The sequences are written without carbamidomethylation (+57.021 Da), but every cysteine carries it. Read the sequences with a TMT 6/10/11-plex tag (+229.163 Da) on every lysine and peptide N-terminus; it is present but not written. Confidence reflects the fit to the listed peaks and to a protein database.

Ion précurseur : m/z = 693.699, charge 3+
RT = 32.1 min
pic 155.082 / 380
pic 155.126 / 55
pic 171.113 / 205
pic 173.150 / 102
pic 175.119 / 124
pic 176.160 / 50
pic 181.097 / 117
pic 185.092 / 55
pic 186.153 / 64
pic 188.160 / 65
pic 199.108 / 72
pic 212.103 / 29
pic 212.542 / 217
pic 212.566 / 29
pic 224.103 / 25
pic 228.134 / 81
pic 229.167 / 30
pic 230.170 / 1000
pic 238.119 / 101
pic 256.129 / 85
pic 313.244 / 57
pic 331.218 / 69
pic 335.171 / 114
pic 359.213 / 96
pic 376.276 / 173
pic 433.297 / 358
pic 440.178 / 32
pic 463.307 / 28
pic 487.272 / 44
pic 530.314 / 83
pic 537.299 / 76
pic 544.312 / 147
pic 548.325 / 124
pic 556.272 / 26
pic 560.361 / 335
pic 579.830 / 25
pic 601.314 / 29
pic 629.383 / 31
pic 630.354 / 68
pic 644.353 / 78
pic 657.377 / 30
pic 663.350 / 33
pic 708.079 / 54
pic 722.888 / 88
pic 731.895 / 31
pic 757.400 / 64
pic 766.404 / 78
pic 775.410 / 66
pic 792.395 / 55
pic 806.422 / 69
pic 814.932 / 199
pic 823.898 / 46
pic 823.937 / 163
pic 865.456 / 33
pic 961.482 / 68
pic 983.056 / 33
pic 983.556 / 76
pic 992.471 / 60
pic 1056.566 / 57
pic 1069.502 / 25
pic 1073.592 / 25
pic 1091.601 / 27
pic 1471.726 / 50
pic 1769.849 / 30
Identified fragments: 376.276 y1, 433.297 y2, 548.325 y3, 663.350 y4, 792.395 y5, 992.471 y7, 359.213 b1, 487.272 b2, 601.314 b3, 544.312 b5 2+, 579.830 b6 2+, 644.353 b7 2+, 823.898 b10 2+, 530.314 y3-H2O, 331.218 a1, 230.170 intact tag
Interpretation: EQNKEAEEDDGK
Confidence in the match: firm, 99%
Molecular formula: C78[13C]12H146N19[15N]3O33
Theoretical neutral mass: 2078.0736 Da
Intensity explained: 38%
Backbone bonds with an ion: 10 of 11
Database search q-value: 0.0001
Protein match: High mobility group nucleosome-binding domain-containing protein 5 (Hmgn5, Q9JL35)
Protein positions: 214-225
Taxon: Mus musculus
Stretches of unproven order: K4-E5

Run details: In terms of species, the sample is from Mus musculus. Sample details: material: liver. The enzyme used for digestion was trypsin. Acquisition instrument: Q Exactive HF.